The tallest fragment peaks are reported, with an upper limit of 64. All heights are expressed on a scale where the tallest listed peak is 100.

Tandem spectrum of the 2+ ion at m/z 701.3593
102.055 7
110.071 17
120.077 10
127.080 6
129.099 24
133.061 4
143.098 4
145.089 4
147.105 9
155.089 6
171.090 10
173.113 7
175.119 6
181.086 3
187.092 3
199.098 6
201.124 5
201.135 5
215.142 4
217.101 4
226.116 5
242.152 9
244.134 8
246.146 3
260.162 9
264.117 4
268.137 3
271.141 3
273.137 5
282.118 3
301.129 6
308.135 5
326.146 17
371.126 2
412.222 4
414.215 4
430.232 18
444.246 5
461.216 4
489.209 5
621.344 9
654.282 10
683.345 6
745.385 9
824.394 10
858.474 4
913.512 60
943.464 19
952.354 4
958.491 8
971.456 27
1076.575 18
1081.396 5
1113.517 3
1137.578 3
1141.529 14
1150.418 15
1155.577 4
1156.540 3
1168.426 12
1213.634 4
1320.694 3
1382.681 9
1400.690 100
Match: STHYPNEIIATR, 0.90
Modifications: none
Mass error: -0.6 ppm
Share of listed intensity explained: 23%
Backbone bonds with an ion: 4 of 11
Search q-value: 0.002
Measured neutral mass: 1400.704 Da
Annotated peaks: imm(E) = 102.055, imm(H) = 110.071, y1 = 175.119, b3-H2O = 308.135, b3 = 326.146, a4 = 461.216, b4 = 489.209, y8 = 913.512, y9 = 1076.575, y10 = 1213.634

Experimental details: Proteins were subjected to digestion with trypsin.